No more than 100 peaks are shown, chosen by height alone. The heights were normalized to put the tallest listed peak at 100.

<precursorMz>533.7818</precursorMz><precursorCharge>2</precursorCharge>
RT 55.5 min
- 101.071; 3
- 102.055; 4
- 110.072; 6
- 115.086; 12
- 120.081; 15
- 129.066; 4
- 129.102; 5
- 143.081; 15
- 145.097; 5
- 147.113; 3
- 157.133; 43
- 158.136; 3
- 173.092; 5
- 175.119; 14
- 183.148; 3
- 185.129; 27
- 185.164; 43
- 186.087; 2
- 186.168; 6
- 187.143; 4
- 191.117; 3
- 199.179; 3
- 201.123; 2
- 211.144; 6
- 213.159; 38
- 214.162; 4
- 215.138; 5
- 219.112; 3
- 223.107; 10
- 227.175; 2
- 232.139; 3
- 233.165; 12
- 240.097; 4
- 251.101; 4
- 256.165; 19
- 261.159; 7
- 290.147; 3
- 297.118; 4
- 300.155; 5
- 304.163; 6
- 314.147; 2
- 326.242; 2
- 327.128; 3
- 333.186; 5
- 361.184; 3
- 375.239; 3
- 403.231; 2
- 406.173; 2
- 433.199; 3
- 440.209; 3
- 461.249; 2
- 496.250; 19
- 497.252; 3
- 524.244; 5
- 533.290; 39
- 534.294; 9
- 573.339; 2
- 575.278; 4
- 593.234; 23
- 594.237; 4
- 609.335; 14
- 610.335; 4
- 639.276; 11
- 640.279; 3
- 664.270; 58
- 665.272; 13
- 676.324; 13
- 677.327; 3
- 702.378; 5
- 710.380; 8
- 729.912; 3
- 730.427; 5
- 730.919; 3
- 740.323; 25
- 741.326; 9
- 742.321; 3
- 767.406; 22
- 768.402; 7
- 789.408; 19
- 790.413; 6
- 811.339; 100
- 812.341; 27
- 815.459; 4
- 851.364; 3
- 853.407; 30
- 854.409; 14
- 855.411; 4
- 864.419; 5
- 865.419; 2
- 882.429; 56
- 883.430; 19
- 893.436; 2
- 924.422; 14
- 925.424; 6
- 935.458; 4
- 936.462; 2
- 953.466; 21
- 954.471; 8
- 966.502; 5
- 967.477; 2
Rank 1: LADGTIYTGR, probability 0.99
Modified residues: none
Monoisotopic mass: 1065.5455 Da
Precursor error: +3.3 ppm
Peak assignments: 175.119 y1, 232.139 y2, 333.186 y3, 496.250 y4, 609.335 y5, 710.380 y6, 767.406 y7, 882.429 y8, 953.466 y9, 185.129 b2, 300.155 b3, 864.419 y8-H2O, 433.199 y8-NH3^2, 935.458 y9-H2O, 440.209 b5-H2O, 157.133 a2, 158.136 a2+i, 497.252 y4+i, 610.335 y5+i, 865.419 y8-H2O+i, 883.430 y8+i, 936.462 y9-H2O+i, 954.471 y9+i
Apparently also in the isolation window: AAIFAC[Carbamidomethyl]EER/2 at m/z 533.75, with 143.081 b2, 256.165 b3, 304.163 y2, 403.231 b4, 593.234 y4, 664.270 y5, 811.339 y6, 924.422 y7

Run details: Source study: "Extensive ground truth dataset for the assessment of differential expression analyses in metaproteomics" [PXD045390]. The enzyme used for digestion was trypsin. Note that the data were acquired on Orbitrap Exploris 480 with HCD fragmentation.